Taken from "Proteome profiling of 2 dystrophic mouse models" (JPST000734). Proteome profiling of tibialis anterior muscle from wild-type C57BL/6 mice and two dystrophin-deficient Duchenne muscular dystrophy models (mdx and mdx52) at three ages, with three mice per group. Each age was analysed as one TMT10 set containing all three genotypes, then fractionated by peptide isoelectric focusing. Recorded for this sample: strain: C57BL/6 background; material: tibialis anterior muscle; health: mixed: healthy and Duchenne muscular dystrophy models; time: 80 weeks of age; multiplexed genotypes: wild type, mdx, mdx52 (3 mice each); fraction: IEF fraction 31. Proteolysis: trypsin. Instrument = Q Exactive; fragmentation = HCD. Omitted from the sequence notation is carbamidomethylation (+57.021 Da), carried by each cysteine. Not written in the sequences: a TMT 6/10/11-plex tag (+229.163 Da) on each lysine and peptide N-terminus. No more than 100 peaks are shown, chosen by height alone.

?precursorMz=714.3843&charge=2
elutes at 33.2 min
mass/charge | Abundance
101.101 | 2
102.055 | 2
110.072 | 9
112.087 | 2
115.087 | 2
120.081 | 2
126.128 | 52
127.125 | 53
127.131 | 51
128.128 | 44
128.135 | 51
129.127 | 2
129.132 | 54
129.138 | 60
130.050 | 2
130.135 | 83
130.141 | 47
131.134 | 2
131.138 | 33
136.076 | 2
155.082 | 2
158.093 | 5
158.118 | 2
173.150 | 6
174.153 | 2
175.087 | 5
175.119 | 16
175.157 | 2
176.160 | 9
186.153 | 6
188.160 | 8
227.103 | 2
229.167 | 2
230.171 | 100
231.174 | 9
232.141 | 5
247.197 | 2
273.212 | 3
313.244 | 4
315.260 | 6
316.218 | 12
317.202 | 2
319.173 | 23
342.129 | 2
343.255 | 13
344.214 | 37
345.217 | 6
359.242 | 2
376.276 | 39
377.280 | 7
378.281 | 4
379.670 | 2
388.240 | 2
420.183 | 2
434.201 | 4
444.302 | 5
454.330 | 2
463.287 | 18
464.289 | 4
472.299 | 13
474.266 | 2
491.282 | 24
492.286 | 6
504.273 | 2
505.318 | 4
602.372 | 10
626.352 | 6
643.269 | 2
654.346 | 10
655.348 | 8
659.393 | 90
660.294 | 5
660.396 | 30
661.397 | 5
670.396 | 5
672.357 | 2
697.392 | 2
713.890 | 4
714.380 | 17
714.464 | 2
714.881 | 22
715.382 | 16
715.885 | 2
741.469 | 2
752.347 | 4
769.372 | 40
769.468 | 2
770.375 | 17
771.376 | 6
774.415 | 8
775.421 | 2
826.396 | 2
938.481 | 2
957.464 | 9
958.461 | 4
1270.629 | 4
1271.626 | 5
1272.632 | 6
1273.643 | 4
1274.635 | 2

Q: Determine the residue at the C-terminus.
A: Lysine (K)

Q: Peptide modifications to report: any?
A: No.

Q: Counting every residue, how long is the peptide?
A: Length: 8 residues.

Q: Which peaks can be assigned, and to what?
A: y1 +K at 376.28, y2 +E at 505.32, y3 +P at 602.37, y4 +G at 659.39, y5 +D at 774.42, b1 +N at 344.21, b2 +F at 491.28, b3 +Y at 654.35, b4 +D at 769.37, b5 +G at 826.40, b4-NH3 at 752.35, a1 at 316.22, a2 at 463.29, a3 at 626.35, precursor^2 at 714.38, int(GP) at 155.08, int(PE) at 227.10, Imm-E at 102.06, Imm-F at 120.08, Imm-Y at 136.08, whole tag at 230.17, reporter ion at 126.13, reporter ion at 127.13, reporter ion at 127.13, reporter ion at 128.13, reporter ion at 128.14, reporter ion at 129.13, reporter ion at 129.13, reporter ion at 129.14, reporter ion at 130.14, reporter ion at 130.14, reporter ion at 131.13, reporter ion at 131.14, whole tag isotope at 231.17, b1 isotope at 345.22, y1 isotope at 377.28, y1 2nd isotope at 378.28, a2 isotope at 464.29, b2 isotope at 492.29, b3 isotope at 655.35, y4 isotope at 660.40, y4 2nd isotope at 661.40, precursor^2 isotope at 714.88, precursor^2 2nd isotope at 715.38, precursor^2 3rd isotope at 715.89, b4 isotope at 770.38, b4 2nd isotope at 771.38, y5 isotope at 775.42

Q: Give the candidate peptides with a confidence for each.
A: NFYDGPEK [0.99]